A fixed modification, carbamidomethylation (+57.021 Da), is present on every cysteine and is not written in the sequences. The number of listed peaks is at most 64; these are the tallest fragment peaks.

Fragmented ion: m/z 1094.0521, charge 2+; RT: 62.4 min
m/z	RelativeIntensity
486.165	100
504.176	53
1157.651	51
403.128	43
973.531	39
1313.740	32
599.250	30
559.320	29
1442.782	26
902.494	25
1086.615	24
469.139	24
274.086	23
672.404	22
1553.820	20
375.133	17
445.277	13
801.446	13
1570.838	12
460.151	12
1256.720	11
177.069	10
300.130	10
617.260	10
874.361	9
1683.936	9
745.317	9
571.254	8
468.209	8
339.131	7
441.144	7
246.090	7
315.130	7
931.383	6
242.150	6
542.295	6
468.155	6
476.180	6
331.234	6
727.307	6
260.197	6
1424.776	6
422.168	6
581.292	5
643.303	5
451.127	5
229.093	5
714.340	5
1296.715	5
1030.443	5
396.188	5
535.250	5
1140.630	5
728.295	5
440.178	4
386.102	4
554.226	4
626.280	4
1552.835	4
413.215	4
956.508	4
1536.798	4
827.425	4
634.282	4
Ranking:
- [Formyl]-MNETLQEGVALATEINNALK (85%)
PTMs: formylation on the N-terminus | Chemical formula: C92H155N25O34S | Calculated monoisotopic mass: 2186.0889 Da | Precursor mass error: +0.3 ppm | Share of listed intensity explained: 84% | Backbone bonds with an ion: 17 of 19 | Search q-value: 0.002 | From protein: Triosephosphate isomerase (tpiA, A0A2M8TS90) | Location: 465-484
Fragment assignments: 229.093 (NN internal), 242.150 (LQ internal), 246.090 (a(2)), 260.197 (y(2)), 274.086 (b(2)), 300.130 (NNA internal), 315.130 (QEG internal), 331.234 (y(3)), 375.133 (a(3)), 386.102 (b(3)-NH3), 403.128 (b(3)), 413.215 (INNA internal), 445.277 (y(4)), 476.180 (a(4)), 486.165 (b(4)-H2O), 504.176 (b(4)), 542.295 (y(5)-NH3), 559.320 (y(5)), 599.250 (b(5)-H2O), 617.260 (b(5)), 672.404 (y(6)), 727.307 (b(6)-H2O), 728.295 (b(6)-NH3), 745.317 (b(6)), 801.446 (y(7)), 874.361 (b(7)), 902.494 (y(8)), 931.383 (b(8)), 956.508 (y(9)-NH3), 973.531 (y(9)), 1030.443 (b(9)), 1086.615 (y(10)), 1140.630 (y(11)-NH3), 1157.651 (y(11)), 1256.720 (y(12)), 1296.715 (y(13)-NH3), 1313.740 (y(13)), 1424.776 (y(14)-H2O), 1442.782 (y(14)), 1552.835 (y(15)-H2O), 1553.820 (y(15)-NH3), 1570.838 (y(15)), 1683.936 (y(16))

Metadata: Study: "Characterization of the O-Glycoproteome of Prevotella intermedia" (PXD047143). Species: Prevotella intermedia ATCC 25611 = DSM 20706. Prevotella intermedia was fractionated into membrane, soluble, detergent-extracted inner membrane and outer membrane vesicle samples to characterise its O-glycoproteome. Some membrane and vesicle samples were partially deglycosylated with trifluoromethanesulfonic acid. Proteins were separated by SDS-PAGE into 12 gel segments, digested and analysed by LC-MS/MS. Proteins were digested with trypsin. The instrument in this experiment was Orbitrap Fusion Lumos.